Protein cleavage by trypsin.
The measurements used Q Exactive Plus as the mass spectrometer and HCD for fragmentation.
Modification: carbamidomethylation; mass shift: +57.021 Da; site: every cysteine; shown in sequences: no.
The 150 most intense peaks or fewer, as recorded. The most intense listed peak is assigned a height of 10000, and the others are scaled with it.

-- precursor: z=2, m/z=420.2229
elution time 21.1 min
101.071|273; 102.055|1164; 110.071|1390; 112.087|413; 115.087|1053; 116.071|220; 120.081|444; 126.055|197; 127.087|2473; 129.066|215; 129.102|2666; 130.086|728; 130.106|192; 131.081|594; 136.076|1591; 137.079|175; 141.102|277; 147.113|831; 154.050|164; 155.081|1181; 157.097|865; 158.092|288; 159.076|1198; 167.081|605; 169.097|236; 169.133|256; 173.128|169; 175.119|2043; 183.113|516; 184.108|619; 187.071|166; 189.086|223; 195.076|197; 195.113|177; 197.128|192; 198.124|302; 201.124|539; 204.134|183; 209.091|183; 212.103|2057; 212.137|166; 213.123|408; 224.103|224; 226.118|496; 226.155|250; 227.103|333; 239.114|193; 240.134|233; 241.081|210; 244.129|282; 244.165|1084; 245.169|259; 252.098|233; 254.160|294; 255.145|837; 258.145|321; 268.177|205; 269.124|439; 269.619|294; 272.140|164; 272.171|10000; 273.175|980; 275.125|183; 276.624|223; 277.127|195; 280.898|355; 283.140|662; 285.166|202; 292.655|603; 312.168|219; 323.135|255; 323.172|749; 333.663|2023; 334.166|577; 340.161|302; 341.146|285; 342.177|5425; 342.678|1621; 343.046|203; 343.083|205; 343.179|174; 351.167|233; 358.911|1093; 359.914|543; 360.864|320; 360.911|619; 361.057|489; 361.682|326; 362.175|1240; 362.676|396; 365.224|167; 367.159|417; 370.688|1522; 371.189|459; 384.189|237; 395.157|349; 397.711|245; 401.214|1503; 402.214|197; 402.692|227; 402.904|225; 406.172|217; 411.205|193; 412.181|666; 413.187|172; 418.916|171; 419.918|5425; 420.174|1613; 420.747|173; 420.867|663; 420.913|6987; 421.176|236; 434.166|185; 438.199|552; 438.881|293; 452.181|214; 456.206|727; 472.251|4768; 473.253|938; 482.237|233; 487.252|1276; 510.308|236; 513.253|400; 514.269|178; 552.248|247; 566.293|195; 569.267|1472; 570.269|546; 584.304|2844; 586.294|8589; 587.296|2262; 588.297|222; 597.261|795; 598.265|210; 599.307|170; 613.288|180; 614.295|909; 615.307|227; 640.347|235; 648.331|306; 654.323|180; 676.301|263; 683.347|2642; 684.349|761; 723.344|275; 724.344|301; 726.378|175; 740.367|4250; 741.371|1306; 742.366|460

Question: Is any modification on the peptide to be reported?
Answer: No reportable modification.

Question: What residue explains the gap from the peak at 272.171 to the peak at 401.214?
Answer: The interval measures 129.043 and matches glutamate (E), residue mass 129.043.

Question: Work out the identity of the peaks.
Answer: 102.055 (E immonium); 112.087 (R-NH3 immonium); 127.087 (internal-GP-CO); 129.102 (a2); 130.106 (a2 13C); 155.081 (internal-GP); 157.097 (b2); 158.092 (y1-NH3); 175.119 (y1); 184.108 (internal-PN-CO); 209.091 (internal-EP-H2O); 212.103 (internal-PN); 226.155 (a3); 227.103 (internal-EP); 254.160 (y2-H2O); 255.145 (y2-NH3); 269.124 (internal-GPN); 272.171 (y2); 273.175 (y2 13C); 283.140 (internal-PNA); 333.663 (y6-NH3++); 334.166 (y6-NH3++ 13C); 340.161 (internal-GPNA); 342.177 (y6++); 342.678 (y6++ 13C); 343.179 (y6++ 13C2); 351.167 (b4-NH3); 361.682 (y7-H2O++); 362.175 (y7-NH3++); 362.676 (y7-NH3++ 13C); 370.688 (y7++); 371.189 (y7++ 13C); 384.189 (y3-NH3); 401.214 (y3); 402.214 (y3 13C); 412.181 (internal-PNAE); 413.187 (internal-PNAE 13C); 472.251 (y4); 473.253 (y4 13C); 569.267 (y5-NH3); 570.269 (y5-NH3 13C); 586.294 (y5); 587.296 (y5 13C); 588.297 (y5 13C2); 683.347 (y6); 684.349 (y6 13C); 723.344 (y7-NH3); 740.367 (y7); 741.371 (y7 13C)

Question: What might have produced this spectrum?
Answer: VGPNAEPR
How sure: 0.99

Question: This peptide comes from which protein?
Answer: RAB11-binding protein RELCH (RELCH, Q9P260), residues 1073 to 1080.

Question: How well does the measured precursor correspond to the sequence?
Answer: The calculated value is m/z 420.2221, and the resulting error is +1.8 ppm.

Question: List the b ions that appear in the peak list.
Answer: b2.

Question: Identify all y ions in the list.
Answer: y1, y2, y3, y4, y5, y6 and y7.